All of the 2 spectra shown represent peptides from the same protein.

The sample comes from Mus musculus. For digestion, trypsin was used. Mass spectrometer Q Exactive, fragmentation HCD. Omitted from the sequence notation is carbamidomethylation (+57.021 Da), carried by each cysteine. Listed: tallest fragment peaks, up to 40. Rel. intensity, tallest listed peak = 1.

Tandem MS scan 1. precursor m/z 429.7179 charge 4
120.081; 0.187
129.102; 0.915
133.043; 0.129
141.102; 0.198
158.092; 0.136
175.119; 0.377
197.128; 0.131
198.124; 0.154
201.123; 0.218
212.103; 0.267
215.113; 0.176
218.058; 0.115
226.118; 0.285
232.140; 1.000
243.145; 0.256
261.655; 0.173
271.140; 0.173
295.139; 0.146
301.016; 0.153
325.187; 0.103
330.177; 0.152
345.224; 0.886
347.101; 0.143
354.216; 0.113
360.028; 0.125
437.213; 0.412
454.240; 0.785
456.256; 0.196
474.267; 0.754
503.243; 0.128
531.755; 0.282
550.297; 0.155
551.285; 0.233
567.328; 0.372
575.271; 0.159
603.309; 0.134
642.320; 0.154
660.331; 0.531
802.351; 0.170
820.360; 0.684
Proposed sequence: KNPNLSK(gg)CGEELGR (very high, 99%)
Marked peaks: 133.043 -> immonium C(cam) | 158.092 -> y1-NH3 | 175.119 -> y1 | 201.123 -> internal LS | 212.103 -> internal NP | 215.113 -> y2-NH3 | 218.058 -> internal CG | 226.118 -> b2-NH3 | 232.140 -> y2 | 243.145 -> b2 | 325.187 -> internal PNL | 330.177 -> internal SK(gg) | 345.224 -> y3 | 347.101 -> internal CGE | 437.213 -> b4-NH3 | 454.240 -> b4 | 456.256 -> y4-H2O | 474.267 -> y4 | 531.755 -> y8++ | 550.297 -> b5-NH3 | 567.328 -> b5 | 575.271 -> y9++ | 603.309 -> y5 | 642.320 -> y6-H2O | 660.331 -> y6 | 802.351 -> y7-H2O | 820.360 -> y7

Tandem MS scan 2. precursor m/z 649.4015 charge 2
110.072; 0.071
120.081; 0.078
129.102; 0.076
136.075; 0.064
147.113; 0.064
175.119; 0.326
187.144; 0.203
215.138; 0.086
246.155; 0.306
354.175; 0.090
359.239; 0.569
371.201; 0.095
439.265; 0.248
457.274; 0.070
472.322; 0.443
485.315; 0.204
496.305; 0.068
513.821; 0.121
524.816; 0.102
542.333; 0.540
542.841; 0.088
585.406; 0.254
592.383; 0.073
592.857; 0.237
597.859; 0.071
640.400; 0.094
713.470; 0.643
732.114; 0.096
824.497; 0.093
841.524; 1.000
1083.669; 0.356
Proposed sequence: LTK(gg)QQLILAR (very high, 99%)
Marked peaks: 175.119 -> y1 | 187.144 -> a2 | 215.138 -> b2 | 246.155 -> y2 | 359.239 -> y3 | 371.201 -> internal K(gg)Q | 439.265 -> b3-H2O | 457.274 -> b3 | 472.322 -> y4 | 542.333 -> y8++ | 585.406 -> y5 | 592.857 -> y9++ | 640.400 -> prec-H2O++ | 713.470 -> y6 | 824.497 -> y7-NH3 | 841.524 -> y7 | 1083.669 -> y8

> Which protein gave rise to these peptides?
26S proteasome non-ATPase regulatory subunit 8 (Psmd8, Q9CX56).

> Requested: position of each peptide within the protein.
KNPNLSKCGEELGR (108-121), LTKQQLILAR (139-148).

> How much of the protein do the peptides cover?
7% coverage, from 24 of 353 residues.